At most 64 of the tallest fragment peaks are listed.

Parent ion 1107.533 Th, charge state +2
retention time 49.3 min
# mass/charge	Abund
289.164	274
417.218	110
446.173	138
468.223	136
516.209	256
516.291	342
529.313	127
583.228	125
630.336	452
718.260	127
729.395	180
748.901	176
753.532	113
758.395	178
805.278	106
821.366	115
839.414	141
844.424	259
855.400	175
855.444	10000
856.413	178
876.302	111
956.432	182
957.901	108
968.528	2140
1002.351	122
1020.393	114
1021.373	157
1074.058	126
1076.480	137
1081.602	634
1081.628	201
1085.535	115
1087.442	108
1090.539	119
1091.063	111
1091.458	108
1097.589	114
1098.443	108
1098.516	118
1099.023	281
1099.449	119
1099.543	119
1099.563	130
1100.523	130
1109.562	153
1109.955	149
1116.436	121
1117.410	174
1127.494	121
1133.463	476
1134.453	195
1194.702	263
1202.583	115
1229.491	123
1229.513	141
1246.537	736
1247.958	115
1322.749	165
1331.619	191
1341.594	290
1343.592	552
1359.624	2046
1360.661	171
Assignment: NTNDAN[Deamidated]SC[Propionamide]QIIIPQNQVNR, probability 65% or N[Deamidated]TNDANSC[Propionamide]QIIIPQNQVNR, probability 20% or NTN[Deamidated]DANSC[Propionamide]QIIIPQNQVNR, probability 5%
The doubt is over which residue is modified.
Explained peaks, taking the likeliest candidate:
289.16: y2+
516.29: y4+
630.34: y5+
758.40: y6+
855.44: y7+
968.53: y8+
1081.60: y9+
1194.70: y10+
1322.75: y11+
748.90: y12++
516.21: b5+
718.26: b7+
1133.46: b10+
1246.54: b11+
1359.62: b12+
1002.35: b9-H2O+
1116.44: b10-NH3+
1229.51: b11-NH3+
1341.59: b12-H2O+
1098.52: p-H2O++
1099.02: p-NH3++
468.22: int(PQNQ)

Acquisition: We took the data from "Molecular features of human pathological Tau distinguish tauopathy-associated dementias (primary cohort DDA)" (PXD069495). The sample was obtained from Homo sapiens. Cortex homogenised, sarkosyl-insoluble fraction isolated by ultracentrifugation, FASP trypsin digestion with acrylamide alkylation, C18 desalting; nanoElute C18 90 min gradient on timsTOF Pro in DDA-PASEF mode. Sample details: material: cerebral cortex; clinical group: Alzheimer disease; extract: sarkosyl-insoluble fraction. The sample was digested using trypsin. The instrument in this experiment was timsTOF Pro.